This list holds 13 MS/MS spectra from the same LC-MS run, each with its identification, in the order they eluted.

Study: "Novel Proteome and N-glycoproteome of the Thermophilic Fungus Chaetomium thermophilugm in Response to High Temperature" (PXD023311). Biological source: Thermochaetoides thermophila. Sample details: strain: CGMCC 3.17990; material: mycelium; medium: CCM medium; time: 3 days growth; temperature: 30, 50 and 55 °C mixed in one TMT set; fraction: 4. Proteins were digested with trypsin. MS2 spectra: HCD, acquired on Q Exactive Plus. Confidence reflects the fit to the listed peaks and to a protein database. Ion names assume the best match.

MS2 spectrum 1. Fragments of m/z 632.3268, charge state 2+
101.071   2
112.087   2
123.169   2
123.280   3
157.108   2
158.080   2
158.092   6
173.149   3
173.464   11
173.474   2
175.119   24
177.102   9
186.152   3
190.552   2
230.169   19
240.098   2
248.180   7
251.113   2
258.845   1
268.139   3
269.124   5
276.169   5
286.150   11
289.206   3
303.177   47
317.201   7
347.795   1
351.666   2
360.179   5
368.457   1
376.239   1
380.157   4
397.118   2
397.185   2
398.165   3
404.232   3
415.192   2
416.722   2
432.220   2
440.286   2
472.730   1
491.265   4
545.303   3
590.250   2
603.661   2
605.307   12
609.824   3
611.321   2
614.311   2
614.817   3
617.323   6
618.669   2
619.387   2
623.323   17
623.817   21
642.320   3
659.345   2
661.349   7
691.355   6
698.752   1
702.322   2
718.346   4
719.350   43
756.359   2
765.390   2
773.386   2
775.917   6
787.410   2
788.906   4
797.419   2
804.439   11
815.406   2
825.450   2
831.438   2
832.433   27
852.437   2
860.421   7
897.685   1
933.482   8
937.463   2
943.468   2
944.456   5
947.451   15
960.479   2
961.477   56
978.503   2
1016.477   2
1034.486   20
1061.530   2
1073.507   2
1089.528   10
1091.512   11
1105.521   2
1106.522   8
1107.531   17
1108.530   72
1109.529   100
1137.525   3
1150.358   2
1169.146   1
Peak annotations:
- 101.071: imm Q
- 112.087: imm R-NH3
- 157.108: y_1-H2O
- 158.092: y_1-NH3
- 175.119: y_1
- 230.169: whole tag
- 286.150: y_2-NH3
- 289.206: a_1
- 303.177: y_2
- 317.201: b_1
- 376.239: a_2
- 404.232: b_2
- 415.192: y_3-NH3
- 432.220: y_3
- 491.265: b_3
- 545.303: y_4
- 605.307: b_4
- 623.323: p-H2O++
- 623.817: p-NH3++
- 642.320: y_5-NH3
- 659.345: y_5
- 691.355: a_5
- 702.322: b_5-NH3
- 719.350: b_5
- 756.359: y_6-NH3
- 773.386: y_6
- 804.439: a_6
- 815.406: b_6-NH3
- 832.433: b_6
- 860.421: y_7
- 933.482: a_7
- 943.468: b_7-H2O
- 944.456: b_7-NH3
- 947.451: y_8
- 961.477: b_7
- 1089.528: b_8
Best candidate: (+229.16)-SSSNNIEQR
Confidence in the match: 99%
Error: -2.2 ppm
Backbone bonds with an ion: 8 of 8
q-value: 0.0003
Stretches of unproven order: none

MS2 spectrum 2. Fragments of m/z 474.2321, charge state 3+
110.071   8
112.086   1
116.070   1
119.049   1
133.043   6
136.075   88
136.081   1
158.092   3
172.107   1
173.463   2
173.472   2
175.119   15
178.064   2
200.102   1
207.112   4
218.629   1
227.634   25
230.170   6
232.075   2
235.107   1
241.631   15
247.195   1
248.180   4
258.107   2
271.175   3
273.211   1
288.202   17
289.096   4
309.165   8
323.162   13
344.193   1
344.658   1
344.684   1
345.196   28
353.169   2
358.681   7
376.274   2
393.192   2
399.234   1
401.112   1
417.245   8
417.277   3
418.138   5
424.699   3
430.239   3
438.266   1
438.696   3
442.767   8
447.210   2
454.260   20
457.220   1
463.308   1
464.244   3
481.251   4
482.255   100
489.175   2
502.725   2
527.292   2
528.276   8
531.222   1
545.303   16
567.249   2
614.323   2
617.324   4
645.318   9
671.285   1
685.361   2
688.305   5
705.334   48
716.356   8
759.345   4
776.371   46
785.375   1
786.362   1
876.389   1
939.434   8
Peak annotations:
- 110.071: imm H
- 112.086: imm R-NH3
- 133.043: imm C(cam)
- 136.075: imm Y
- 158.092: y_1-NH3
- 175.119: y_1
- 207.112: YA-CO internal
- 230.170: whole tag
- 232.075: AC(+57.02) internal
- 235.107: YA internal
- 241.631: b_2++
- 258.107: QE internal
- 271.175: y_2-NH3
- 288.202: y_2
- 289.096: C(+57.02)Q internal
- 323.162: b_3++
- 344.658: y_5-NH3++
- 345.196: b_1
- 353.169: y_5++
- 358.681: b_4++
- 399.234: y_3-H2O
- 417.245: y_3
- 418.138: C(+57.02)QE internal
- 438.696: b_5++
- 454.260: a_2
- 464.244: b_2-H2O
- 482.255: b_2
- 489.175: AC(+57.02)QE internal
- 502.725: b_6++
- 527.292: y_4-H2O
- 528.276: y_4-NH3
- 531.222: C(+57.02)QEI internal
- 545.303: y_4
- 567.249: b_7++
- 617.324: a_3
- 645.318: b_3
- 688.305: y_5-NH3
- 705.334: y_5
- 716.356: b_4
- 759.345: y_6-NH3
- 776.371: y_6
- 876.389: b_5
- 939.434: y_7
Best candidate: (+229.16)-DHYAC(+57.02)QEIR
Confidence in the match: 99%
Error: -1.6 ppm
Backbone bonds with an ion: 8 of 8
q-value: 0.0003
Stretches of unproven order: none

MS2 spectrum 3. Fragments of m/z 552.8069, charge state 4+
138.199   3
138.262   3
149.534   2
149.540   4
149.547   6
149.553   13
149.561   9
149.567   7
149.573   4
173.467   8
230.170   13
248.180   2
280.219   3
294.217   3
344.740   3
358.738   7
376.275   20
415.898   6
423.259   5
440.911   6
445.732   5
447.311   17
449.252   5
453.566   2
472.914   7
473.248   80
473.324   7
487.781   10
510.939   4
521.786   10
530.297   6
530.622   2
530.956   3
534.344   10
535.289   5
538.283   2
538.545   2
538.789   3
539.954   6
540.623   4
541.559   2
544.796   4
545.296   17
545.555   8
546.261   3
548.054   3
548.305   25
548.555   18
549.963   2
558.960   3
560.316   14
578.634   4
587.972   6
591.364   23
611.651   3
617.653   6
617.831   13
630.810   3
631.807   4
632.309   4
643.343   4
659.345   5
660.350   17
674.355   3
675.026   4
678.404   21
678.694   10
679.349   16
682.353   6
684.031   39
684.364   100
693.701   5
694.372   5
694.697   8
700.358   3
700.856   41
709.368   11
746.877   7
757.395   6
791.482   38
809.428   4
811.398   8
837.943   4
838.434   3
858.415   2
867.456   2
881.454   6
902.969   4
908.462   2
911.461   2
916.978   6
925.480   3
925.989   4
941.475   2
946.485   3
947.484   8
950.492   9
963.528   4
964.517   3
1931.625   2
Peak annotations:
- 230.170: whole tag
- 294.217: b_1++
- 358.738: b_2++
- 376.275: y_1
- 415.898: b_6+++
- 423.259: b_3++
- 447.311: y_2
- 473.248: b_8+++
- 487.781: b_4++
- 510.939: b_9+++
- 534.344: y_3
- 539.954: b_10+++
- 545.296: b_5++
- 548.305: p-H2O++++
- 548.555: p-NH3++++
- 558.960: b_11+++
- 560.316: y_9++
- 587.972: b_12+++
- 591.364: y_4
- 611.651: b_13+++
- 617.831: y_10++
- 643.343: b_7-NH3++
- 682.353: y_11++
- 700.358: b_8-H2O++
- 700.856: b_8-NH3++
- 709.368: b_8++
- 746.877: y_12++
- 757.395: b_9-NH3++
- 791.482: y_6
- 809.428: b_10++
- 811.398: y_13++
- 837.943: b_11++
- 881.454: b_12++
- 908.462: b_13-NH3++
- 916.978: b_13++
- 963.528: y_8
Best candidate: (+229.16)-K(+229.16)EEEDRGDISGSAK(+229.16)
Confidence in the match: 99%
Error: -0.8 ppm
Backbone bonds with an ion: 12 of 13
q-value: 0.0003
Stretches of unproven order: G7-D8

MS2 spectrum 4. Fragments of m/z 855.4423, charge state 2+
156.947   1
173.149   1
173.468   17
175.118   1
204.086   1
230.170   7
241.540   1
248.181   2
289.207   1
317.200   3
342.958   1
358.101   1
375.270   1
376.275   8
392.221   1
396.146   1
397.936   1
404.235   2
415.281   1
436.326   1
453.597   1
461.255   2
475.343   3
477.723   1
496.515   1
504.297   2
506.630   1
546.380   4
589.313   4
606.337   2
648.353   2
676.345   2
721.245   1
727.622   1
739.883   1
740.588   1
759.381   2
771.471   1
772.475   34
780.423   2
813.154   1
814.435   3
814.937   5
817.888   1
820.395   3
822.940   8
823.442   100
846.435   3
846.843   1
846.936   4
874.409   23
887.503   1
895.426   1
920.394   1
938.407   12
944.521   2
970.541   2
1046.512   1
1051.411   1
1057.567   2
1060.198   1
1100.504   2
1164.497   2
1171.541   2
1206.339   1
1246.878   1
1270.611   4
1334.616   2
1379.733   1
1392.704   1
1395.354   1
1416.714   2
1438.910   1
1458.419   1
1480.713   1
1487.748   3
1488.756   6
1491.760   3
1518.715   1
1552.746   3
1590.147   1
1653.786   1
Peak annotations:
- 230.170: whole tag
- 289.207: a_1
- 317.200: b_1
- 376.275: y_1
- 404.235: b_2
- 461.255: b_3
- 475.343: y_2
- 546.380: y_3
- 589.313: b_4
- 648.353: a_5
- 676.345: b_5
- 759.381: b_6-CH4SO
- 772.475: y_5
- 823.442: p-CH4SO++
- 846.435: p-H2O++
- 846.936: p-H2O++ isotope
- 874.409: b_7-CH4SO
- 887.503: y_6
- 920.394: b_7-H2O
- 938.407: b_7
- 970.541: y_7-CH4SO
- 1057.567: y_8-CH4SO
- 1100.504: b_9-CH4SO
- 1164.497: b_9
- 1171.541: b_10-CH4SO
- 1270.611: b_11-CH4SO
- 1334.616: b_11
Best candidate: (+229.16)-SSGQSM(+15.99)DPEAVK(+229.16)
Confidence in the match: 99%
Error: -0.4 ppm
Backbone bonds with an ion: 10 of 11
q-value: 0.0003
Stretches of unproven order: P8-E9

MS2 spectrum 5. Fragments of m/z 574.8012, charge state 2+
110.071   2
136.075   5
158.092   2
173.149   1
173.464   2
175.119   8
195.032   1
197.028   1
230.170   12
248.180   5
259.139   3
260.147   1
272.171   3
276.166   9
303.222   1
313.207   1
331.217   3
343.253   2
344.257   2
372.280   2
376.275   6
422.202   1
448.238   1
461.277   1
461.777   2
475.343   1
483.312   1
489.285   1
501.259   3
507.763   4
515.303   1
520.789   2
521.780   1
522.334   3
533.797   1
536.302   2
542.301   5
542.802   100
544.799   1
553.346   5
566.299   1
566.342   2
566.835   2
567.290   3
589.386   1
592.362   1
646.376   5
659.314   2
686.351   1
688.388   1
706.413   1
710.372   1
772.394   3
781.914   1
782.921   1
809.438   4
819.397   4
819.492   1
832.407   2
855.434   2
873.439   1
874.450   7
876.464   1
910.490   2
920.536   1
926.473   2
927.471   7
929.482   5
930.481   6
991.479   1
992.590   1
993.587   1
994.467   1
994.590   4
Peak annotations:
- 136.075: imm Y
- 158.092: y_1-NH3
- 175.119: y_1
- 230.170: whole tag
- 259.139: y_2-NH3
- 276.166: y_2
- 422.202: y_3-NH3
- 483.312: b_3-CH4SO
- 542.802: p-CH4SO++
- 646.376: b_4-CH4SO
- 659.314: y_5
- 710.372: b_4
- 772.394: y_6
- 809.438: b_5-CH4SO
- 873.439: b_5
- 910.490: b_6-CH4SO
Best candidate: (+229.16)-M(+15.99)LGYYTR
Confidence in the match: 90%
Error: -1.8 ppm
Backbone bonds with an ion: 5 of 6
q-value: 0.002
Stretches of unproven order: G3-Y4

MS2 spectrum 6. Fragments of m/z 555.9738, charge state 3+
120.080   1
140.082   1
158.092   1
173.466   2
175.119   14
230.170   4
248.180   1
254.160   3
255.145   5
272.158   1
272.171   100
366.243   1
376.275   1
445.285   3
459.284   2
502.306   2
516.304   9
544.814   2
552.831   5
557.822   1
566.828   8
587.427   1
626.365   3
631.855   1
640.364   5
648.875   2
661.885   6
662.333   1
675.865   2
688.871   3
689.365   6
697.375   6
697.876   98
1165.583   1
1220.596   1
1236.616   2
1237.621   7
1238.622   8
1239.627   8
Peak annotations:
- 120.080: imm F
- 158.092: y_1-NH3
- 175.119: y_1
- 230.170: whole tag
- 254.160: y_2-H2O
- 255.145: y_2-NH3
- 272.171: y_2
- 366.243: b_3++
- 459.284: b_4++
- 516.304: b_5++
- 557.822: b_6-H2O++
- 566.828: b_6++
- 587.427: b_1
- 631.855: b_7-NH3++
- 640.364: b_7++
- 688.871: b_8-H2O++
- 689.365: b_8-NH3++
- 697.876: b_8++
Best candidate: (+229.16)-K(+229.16)SGWNTFDPR
Confidence in the match: 99%
Error: -2.7 ppm
Backbone bonds with an ion: 8 of 9
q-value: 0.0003
Stretches of unproven order: S2-G3

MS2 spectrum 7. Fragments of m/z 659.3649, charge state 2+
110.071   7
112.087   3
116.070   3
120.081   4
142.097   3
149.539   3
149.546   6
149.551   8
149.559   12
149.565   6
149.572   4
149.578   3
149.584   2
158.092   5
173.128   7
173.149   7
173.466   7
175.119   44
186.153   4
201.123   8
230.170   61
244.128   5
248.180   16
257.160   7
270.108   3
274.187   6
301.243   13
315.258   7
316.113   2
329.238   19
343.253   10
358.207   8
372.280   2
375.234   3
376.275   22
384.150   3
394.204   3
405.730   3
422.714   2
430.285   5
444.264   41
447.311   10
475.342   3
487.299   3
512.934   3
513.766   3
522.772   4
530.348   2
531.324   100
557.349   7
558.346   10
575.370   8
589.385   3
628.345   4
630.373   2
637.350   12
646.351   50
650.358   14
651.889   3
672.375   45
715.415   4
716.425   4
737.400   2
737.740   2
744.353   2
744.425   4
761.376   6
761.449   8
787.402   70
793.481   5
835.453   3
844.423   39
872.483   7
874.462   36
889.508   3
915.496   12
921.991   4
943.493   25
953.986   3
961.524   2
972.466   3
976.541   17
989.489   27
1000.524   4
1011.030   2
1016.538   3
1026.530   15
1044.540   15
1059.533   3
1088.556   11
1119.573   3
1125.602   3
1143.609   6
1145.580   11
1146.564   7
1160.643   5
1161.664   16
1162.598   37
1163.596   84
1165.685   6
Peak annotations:
- 112.087: imm R-NH3
- 158.092: y_1-NH3
- 173.128: VT-CO internal
- 175.119: y_1
- 201.123: VT internal
- 230.170: whole tag
- 257.160: y_2-NH3
- 274.187: y_2
- 301.243: a_1
- 329.238: b_1
- 358.207: y_3-NH3
- 375.234: y_3
- 444.264: b_2
- 531.324: y_5
- 557.349: b_3
- 628.345: y_6-H2O
- 646.351: y_6
- 650.358: p-H2O++
- 672.375: b_4
- 744.353: y_7-NH3
- 761.376: y_7
- 787.402: b_5
- 844.423: b_6
- 874.462: y_8
- 915.496: a_7
- 943.493: b_7
- 972.466: y_9-NH3
- 989.489: y_9
- 1016.538: a_8
- 1026.530: b_8-H2O
- 1044.540: b_8
- 1125.602: b_9-H2O
- 1143.609: b_9
Best candidate: (+229.16)-VDLDDGVTVR
Confidence in the match: 99%
Error: +1.0 ppm
Backbone bonds with an ion: 9 of 9
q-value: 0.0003
Stretches of unproven order: none

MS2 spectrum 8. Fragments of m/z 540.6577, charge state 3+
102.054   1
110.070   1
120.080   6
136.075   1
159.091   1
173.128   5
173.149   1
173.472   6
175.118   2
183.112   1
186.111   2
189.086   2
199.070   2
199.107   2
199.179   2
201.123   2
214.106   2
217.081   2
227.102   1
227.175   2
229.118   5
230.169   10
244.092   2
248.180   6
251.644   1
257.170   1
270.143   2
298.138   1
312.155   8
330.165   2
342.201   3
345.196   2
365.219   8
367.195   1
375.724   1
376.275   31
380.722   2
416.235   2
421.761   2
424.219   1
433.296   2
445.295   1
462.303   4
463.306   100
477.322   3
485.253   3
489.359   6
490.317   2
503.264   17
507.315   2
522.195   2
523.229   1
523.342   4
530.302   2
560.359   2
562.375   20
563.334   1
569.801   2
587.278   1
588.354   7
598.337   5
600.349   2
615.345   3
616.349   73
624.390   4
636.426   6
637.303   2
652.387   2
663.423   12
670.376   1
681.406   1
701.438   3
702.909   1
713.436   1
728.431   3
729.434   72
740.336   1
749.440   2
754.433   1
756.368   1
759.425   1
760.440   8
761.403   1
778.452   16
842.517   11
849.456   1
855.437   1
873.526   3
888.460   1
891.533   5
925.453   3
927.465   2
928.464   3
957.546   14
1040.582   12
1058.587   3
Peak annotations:
- 173.128: SI-CO internal
- 183.112: SI-H2O internal
- 189.086: DT-CO internal
- 199.070: DT-H2O internal
- 199.179: II-CO internal
- 201.123: SI internal
- 217.081: DT internal
- 227.175: II internal
- 229.118: LD internal
- 230.169: whole tag
- 312.155: LDT-H2O internal
- 330.165: LDT internal
- 342.201: ILD internal
- 345.196: b_1
- 376.275: y_1
- 380.722: y_5-H2O++
- 416.235: b_2
- 445.295: y_2-H2O
- 463.306: y_2
- 485.253: b_3-H2O
- 503.264: b_3
- 562.375: y_3
- 588.354: a_4
- 598.337: b_4-H2O
- 616.349: b_4
- 663.423: y_4
- 701.438: a_5
- 729.434: b_5
- 760.440: y_5-H2O
- 778.452: y_5
- 842.517: b_6
- 873.526: y_6-H2O
- 891.533: y_6
- 957.546: b_7
- 1040.582: b_8-H2O
- 1058.587: b_8
Best candidate: (+229.16)-DASIILDTVSK(+229.16)
Confidence in the match: 99%
Error: -2.1 ppm
Backbone bonds with an ion: 10 of 10
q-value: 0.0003
Stretches of unproven order: none

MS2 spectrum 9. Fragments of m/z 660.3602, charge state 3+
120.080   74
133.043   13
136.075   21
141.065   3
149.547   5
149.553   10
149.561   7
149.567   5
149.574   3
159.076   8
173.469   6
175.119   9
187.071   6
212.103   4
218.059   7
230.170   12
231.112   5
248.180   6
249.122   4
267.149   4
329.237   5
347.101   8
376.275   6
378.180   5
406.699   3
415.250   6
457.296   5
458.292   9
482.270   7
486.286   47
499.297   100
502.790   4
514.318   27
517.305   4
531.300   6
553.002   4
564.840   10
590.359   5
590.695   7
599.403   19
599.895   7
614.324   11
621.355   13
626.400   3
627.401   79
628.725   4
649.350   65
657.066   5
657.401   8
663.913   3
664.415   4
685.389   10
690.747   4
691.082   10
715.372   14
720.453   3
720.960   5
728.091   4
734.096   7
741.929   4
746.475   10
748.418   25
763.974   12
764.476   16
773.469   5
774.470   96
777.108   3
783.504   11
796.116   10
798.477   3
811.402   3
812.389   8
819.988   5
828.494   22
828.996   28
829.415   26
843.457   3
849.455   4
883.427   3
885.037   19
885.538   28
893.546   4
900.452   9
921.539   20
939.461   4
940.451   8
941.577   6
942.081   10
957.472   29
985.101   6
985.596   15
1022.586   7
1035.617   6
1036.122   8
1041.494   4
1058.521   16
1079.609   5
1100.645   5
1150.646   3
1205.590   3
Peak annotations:
- 120.080: imm F
- 141.065: TG-H2O internal
- 159.076: TG internal
- 175.119: y_1
- 212.103: PN internal
- 230.170: whole tag
- 231.112: FT-H2O internal
- 249.122: FT internal
- 329.237: b_1
- 406.699: y_7-NH3++
- 457.296: b_2
- 482.270: y_4-NH3
- 499.297: y_4
- 514.318: b_3
- 599.403: a_4
- 614.324: y_5
- 627.401: b_4
- 715.372: y_6
- 746.475: a_5
- 774.470: b_5
- 811.402: y_7-H2O
- 812.389: y_7-NH3
- 829.415: y_7
- 883.427: y_8-NH3
- 893.546: a_6
- 900.452: y_8
- 921.539: b_6
- 939.461: y_9-H2O
- 940.451: y_9-NH3
- 957.472: y_9
- 1022.586: b_7
- 1041.494: y_10-NH3
- 1058.521: y_10
- 1079.609: b_8
- 1150.646: b_9
- 1205.590: y_11
Best candidate: (+229.16)-VQGLFFTGANTDPNIR
Confidence in the match: 90%
Error: +5.7 ppm
Backbone bonds with an ion: 13 of 15
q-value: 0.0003
Stretches of unproven order: P13-I15

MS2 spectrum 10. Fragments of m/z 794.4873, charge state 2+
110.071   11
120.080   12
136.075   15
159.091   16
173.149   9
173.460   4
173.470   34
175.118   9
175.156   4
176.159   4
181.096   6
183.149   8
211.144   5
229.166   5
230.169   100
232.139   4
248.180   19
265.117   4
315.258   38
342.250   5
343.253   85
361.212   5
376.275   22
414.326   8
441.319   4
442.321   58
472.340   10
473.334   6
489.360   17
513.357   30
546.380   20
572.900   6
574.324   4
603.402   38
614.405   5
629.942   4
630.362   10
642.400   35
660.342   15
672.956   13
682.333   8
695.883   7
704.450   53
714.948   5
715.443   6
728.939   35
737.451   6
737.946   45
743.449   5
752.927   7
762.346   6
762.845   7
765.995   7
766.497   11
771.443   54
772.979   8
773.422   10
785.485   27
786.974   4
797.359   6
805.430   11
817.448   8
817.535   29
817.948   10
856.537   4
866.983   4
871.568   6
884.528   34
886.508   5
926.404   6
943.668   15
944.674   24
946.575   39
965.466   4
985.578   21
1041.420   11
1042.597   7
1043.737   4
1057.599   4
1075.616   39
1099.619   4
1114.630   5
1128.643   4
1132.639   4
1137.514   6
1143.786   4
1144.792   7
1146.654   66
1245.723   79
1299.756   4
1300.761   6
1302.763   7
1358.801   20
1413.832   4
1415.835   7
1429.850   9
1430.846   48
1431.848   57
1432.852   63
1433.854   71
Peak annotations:
- 230.169: whole tag
- 315.258: a_1
- 343.253: b_1
- 414.326: a_2
- 442.321: b_2
- 489.360: y_2
- 513.357: b_3
- 546.380: y_3
- 603.402: y_4
- 614.405: a_4
- 642.400: b_4
- 704.450: y_5
- 728.939: b_10++
- 743.449: a_5
- 771.443: b_5
- 785.485: p-H2O++
- 817.535: y_6
- 856.537: a_6
- 884.528: b_6
- 946.575: y_7
- 985.578: b_7
- 1042.597: b_8
- 1057.599: y_8-H2O
- 1075.616: y_8
- 1099.619: b_9
- 1128.643: y_9-H2O
- 1146.654: y_9
- 1245.723: y_10
Best candidate: (+229.16)-IVAEELTGGK(+229.16)L
Confidence in the match: 99%
Error: -3.1 ppm
Backbone bonds with an ion: 10 of 10
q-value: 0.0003
Stretches of unproven order: none

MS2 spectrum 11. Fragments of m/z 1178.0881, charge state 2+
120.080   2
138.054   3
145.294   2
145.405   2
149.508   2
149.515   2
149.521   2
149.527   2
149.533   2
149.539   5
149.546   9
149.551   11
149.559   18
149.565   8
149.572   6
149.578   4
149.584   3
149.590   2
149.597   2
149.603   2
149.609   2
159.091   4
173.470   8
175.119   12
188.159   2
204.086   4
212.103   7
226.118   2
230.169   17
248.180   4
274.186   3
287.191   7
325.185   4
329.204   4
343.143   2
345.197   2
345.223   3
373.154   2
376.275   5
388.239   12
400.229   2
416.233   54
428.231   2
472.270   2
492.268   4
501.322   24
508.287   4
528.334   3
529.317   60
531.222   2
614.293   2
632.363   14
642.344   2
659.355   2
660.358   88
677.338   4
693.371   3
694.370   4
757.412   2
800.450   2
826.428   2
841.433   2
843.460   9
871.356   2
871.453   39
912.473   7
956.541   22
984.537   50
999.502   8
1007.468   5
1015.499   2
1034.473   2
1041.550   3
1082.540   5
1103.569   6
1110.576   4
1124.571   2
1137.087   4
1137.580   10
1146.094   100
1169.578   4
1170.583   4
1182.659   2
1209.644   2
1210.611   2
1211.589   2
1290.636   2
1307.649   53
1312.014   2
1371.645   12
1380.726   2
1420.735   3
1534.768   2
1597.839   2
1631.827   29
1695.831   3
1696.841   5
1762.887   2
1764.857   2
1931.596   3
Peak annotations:
- 120.080: imm F
- 159.091: imm W
- 175.119: y_1
- 212.103: PN internal
- 226.118: PQ internal
- 230.169: whole tag
- 274.186: y_2
- 287.191: b_1
- 325.185: PNI internal
- 343.143: MPN internal
- 345.223: y_3
- 373.154: PQM(+15.99) internal
- 388.239: a_2
- 416.233: b_2
- 501.322: a_3
- 508.287: y_4
- 529.317: b_3
- 531.222: PQM(+15.99)SA internal
- 632.363: a_4
- 642.344: b_4-H2O
- 660.358: b_4
- 677.338: y_5-NH3
- 694.370: y_5
- 757.412: b_5
- 841.433: y_6
- 843.460: a_6
- 871.453: b_6
- 912.473: y_7
- 956.541: a_7
- 984.537: b_7
- 999.502: y_8
- 1082.540: y_9-CH4SO
- 1146.094: p-CH4SO++
- 1169.578: p-NH3++
- 1209.644: b_9
- 1307.649: y_11-CH4SO
- 1371.645: y_11
- 1420.735: y_12-CH4SO
- 1534.768: y_13-CH4SO
- 1631.827: y_14-CH4SO
- 1695.831: y_14
- 1696.841: y_14 isotope
Best candidate: (+229.16)-GEIMPNIPQM(+15.99)SAFWYAVR
Confidence in the match: 99%
Error: -5.9 ppm
Backbone bonds with an ion: 16 of 17
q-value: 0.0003
Stretches of unproven order: P8-Q9

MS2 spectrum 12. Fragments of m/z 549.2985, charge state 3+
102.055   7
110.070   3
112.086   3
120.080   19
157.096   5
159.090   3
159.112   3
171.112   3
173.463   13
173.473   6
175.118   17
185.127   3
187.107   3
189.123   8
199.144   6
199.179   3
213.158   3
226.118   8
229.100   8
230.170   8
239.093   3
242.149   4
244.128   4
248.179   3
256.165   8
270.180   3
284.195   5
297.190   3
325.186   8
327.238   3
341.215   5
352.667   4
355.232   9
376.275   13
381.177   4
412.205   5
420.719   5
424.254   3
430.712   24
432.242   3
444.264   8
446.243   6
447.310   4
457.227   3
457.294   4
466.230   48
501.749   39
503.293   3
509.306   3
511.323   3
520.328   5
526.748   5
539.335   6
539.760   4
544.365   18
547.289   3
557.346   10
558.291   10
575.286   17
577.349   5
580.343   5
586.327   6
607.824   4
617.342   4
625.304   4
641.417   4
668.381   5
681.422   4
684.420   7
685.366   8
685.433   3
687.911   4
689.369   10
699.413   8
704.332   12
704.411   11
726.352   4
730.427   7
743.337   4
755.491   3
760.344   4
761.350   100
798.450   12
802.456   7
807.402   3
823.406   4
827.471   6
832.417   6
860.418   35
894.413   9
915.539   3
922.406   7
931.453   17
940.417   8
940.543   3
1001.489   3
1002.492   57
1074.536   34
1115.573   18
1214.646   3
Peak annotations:
- 102.055: imm E
- 171.112: y_2-H2O
- 189.123: y_2
- 226.118: VGS-H2O internal
- 230.170: whole tag
- 242.149: VAA internal
- 244.128: VGS internal
- 256.165: AAL internal
- 284.195: ALV internal
- 355.232: VAAL internal
- 432.242: y_5
- 446.243: b_2
- 547.289: a_3
- 575.286: b_3
- 704.332: b_4
- 743.337: b_5-H2O
- 761.350: b_5
- 832.417: a_6
- 860.418: b_6
- 931.453: b_7
- 1002.492: b_8
- 1115.573: b_9
- 1214.646: b_10
Best candidate: (+229.16)-SEEEGVAALVVGSVA
Confidence in the match: 99%
Error: -2.2 ppm
Backbone bonds with an ion: 10 of 14
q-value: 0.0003
Stretches of unproven order: S1-E2, V11-S13, V14-A15

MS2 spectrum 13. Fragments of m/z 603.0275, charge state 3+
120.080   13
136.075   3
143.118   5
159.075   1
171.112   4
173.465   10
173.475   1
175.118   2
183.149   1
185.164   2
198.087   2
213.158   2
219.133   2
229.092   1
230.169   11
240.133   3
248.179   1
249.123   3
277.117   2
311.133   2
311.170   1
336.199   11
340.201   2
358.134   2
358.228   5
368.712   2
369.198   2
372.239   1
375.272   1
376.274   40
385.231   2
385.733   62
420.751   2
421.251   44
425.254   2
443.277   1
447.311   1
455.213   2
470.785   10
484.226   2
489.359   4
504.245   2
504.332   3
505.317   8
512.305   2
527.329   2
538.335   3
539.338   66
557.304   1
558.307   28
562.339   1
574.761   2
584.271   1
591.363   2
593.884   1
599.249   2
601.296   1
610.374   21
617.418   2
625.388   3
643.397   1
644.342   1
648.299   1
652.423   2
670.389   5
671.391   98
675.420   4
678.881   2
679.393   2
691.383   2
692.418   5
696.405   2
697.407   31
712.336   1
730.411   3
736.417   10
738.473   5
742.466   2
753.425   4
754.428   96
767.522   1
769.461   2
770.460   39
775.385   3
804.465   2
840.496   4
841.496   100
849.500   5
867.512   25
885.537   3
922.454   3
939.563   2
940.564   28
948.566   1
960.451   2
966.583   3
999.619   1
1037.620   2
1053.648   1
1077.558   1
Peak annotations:
- 136.075: imm Y
- 143.118: VA-CO internal
- 159.075: SA internal
- 171.112: VA internal
- 185.164: LV-CO internal
- 213.158: LV internal
- 230.169: whole tag
- 340.201: y_4-H2O++
- 368.712: y_5-H2O++
- 372.239: b_2
- 376.274: y_1
- 425.254: y_6-H2O++
- 443.277: b_3
- 539.338: y_2
- 558.307: b_4
- 610.374: y_3
- 625.388: y_10++
- 643.397: a_5
- 671.391: b_5
- 679.393: y_4-H2O
- 697.407: y_4
- 736.417: y_5-H2O
- 742.466: a_6
- 754.428: y_5
- 770.460: b_6
- 841.496: b_7
- 849.500: y_6-H2O
- 867.512: y_6
- 940.564: b_8
- 948.566: y_7-H2O
- 966.583: y_7
- 1037.620: y_8
- 1053.648: b_9
Best candidate: (+229.16)-AAADLVAVLGSAYK(+229.16)
Confidence in the match: 99%
Error: -2.8 ppm
Backbone bonds with an ion: 12 of 13
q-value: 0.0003
Stretches of unproven order: A1-A2
Likely interfering peptide: (+229.16)-QPIGLFINNEFVEGIEK(+229.16) (4+), giving y_2 505.317, y_4 675.420, b_5 738.473, y_5 804.465, b_6 885.537